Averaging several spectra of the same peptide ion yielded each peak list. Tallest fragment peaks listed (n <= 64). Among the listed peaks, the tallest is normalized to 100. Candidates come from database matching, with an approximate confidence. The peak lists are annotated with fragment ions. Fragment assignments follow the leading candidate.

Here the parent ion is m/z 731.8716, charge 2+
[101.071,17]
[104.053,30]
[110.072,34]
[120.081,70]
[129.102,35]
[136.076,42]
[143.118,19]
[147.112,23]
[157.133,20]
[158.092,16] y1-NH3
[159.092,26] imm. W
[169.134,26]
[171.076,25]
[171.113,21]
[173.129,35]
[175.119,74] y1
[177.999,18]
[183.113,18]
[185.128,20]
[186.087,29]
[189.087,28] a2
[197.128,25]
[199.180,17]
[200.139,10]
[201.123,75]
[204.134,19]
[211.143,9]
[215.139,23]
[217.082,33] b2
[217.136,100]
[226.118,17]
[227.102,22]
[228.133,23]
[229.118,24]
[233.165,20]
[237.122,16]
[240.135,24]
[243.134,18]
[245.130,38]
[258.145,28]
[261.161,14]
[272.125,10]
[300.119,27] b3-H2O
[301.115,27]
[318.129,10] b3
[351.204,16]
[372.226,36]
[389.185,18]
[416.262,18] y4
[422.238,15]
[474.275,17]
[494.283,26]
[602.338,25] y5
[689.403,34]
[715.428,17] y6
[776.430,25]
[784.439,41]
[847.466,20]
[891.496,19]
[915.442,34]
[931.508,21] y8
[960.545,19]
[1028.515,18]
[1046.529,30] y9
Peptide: SETVDCLIWAIGR (near certain)
Mods: none
Chemical formula: C64H103N17O20S
Calculated mass: 1461.7286 Da
Explained intensity: 19%
Bond coverage: 8 of 12
Source protein: Glutathione reductase (gor, P06715)
Residues: 251-263

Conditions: The material is from Escherichia coli. Peptide fragmentation: HCD.